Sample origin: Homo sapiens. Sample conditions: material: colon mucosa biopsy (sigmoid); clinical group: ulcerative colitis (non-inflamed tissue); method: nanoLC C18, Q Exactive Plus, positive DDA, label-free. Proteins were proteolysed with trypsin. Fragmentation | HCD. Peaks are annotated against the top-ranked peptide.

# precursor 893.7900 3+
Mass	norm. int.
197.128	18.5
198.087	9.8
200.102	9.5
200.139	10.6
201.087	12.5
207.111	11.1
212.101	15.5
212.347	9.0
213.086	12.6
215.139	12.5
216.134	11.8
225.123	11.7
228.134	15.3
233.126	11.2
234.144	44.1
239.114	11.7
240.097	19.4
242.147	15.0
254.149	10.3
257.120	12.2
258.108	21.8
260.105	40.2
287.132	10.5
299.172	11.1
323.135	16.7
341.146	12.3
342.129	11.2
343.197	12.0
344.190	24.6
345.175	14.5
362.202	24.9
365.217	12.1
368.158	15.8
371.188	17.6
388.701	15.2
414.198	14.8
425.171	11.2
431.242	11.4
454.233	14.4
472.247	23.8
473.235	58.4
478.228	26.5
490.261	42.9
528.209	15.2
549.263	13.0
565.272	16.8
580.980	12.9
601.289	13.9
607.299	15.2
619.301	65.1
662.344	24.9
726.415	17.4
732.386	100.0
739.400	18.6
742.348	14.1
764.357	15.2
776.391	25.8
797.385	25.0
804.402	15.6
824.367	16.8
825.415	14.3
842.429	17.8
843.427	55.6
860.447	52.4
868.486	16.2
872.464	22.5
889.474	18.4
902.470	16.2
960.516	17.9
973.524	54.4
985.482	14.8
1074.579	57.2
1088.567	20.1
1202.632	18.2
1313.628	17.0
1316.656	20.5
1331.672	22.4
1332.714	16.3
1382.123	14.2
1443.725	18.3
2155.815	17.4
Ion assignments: 234.14 y2+ +SK; 362.20 y3+ +Q; 490.26 y4+ +Q; 619.30 y5+ +E; 732.39 y6+ +L; 860.45 y7+ +Q; 973.52 y8+ +L; 1074.58 y9+ +T; 1202.63 y10+ +Q; 1331.67 y11+ +E; 478.23 b4+; 549.26 b5+ +A; 662.34 b6+ +L; 776.39 b7+ +N; 388.70 b7++; 889.47 b8+ +L; 960.52 b9+ +A; 1088.57 b10+ +Q; 216.13 y2-H2O+; 344.19 y3-H2O+; 345.18 y3-NH3+; 472.25 y4-H2O+; 473.24 y4-NH3+; 601.29 y5-H2O+; 842.43 y7-H2O+; 843.43 y7-NH3+; 207.11 a2+; 197.13 int TL-H2O; 200.10 int AQ; 200.14 int AK; 215.14 int TL; 228.13 int LN; 240.10 int QE-H2O; 242.15 int LQ; 258.11 int QE; 260.11 int QM; 299.17 int ALN; 343.20 int QTL; 371.19 int QLE; 414.20 int DALN
Likeliest peptide: YAKDALNLAQMQEQTLQLEQQSK with an M+1 precursor [90%]
Theoretical neutral mass: 2677.3381 Da | Explained intensity: 64% | From protein: ATPase family AAA domain-containing protein 3A (ATAD3A, Q9NVI7) | Position in protein: 70-92 | Species: Homo sapiens | Neutral mass: 2678.348 Da (M+1 peak)